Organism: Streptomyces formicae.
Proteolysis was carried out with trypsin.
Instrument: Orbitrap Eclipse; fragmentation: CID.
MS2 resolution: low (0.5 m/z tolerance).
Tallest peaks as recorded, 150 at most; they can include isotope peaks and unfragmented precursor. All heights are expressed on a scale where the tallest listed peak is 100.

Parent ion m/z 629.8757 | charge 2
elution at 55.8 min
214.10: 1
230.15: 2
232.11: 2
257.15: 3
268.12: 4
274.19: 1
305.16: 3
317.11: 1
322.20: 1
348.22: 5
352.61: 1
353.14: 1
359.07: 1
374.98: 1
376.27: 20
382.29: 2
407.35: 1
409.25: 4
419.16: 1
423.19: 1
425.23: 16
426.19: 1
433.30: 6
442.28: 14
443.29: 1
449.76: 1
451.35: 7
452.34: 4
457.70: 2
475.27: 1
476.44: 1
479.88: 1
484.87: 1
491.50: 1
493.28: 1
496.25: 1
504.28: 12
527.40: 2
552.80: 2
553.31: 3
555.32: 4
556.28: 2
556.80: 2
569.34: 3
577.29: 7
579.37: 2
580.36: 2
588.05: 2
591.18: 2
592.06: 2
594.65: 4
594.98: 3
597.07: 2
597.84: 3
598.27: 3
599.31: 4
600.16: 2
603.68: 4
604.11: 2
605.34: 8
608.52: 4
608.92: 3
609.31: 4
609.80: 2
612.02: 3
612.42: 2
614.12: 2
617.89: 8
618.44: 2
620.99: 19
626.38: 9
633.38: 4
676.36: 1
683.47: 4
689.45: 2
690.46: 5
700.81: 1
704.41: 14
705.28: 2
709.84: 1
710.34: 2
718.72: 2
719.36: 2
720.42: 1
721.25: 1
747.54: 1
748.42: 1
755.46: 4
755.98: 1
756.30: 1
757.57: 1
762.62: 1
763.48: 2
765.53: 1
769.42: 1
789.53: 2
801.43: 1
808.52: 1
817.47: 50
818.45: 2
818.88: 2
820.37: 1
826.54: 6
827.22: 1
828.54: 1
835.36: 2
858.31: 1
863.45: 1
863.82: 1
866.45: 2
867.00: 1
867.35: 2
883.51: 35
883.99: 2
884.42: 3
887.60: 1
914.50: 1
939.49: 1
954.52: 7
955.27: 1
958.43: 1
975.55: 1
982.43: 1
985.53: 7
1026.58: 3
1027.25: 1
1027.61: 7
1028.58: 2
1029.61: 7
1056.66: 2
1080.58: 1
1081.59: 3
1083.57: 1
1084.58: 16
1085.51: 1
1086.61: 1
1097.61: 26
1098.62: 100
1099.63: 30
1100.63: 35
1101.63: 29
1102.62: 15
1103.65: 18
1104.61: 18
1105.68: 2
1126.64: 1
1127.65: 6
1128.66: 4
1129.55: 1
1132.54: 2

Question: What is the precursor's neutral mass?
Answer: 1257.737 Da [(m/z − 1.00728) × 2].

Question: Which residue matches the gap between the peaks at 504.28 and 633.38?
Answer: Difference 129.10, in line with glutamate (E) (residue mass 129.04).

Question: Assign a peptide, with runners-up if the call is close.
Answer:
#1 (tmtpro)-AGAEALPAVR (99%)

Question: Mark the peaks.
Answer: 442.28 (y4), 555.32 (y5), 626.38 (y6), 755.46 (y7), 826.54 (y8), 883.51 (y9), 376.27 (b1), 433.30 (b2), 504.28 (b3), 633.38 (b4), 704.41 (b5), 817.47 (b6), 985.53 (b8), 1084.58 (b9), 257.15 (y2-NH3), 425.23 (y4-NH3), 866.45 (y9-NH3), 348.22 (a1), 605.34 (a4), 620.99 (p-H2O²⁺), 426.19 (y4-NH3 M+1), 443.29 (y4 M+1), 556.28 (y5 M+1), 705.28 (b5 M+1), 818.45 (b6 M+1), 1085.51 (b9 M+1)

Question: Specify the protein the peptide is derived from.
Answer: Ferredoxin reductase (KY5_1136c, A0A291Q3V5), residues 243 to 252.

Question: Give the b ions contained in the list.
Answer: b1, b2, b3, b4, b5, b6, b8 and b9.

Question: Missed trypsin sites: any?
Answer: Zero.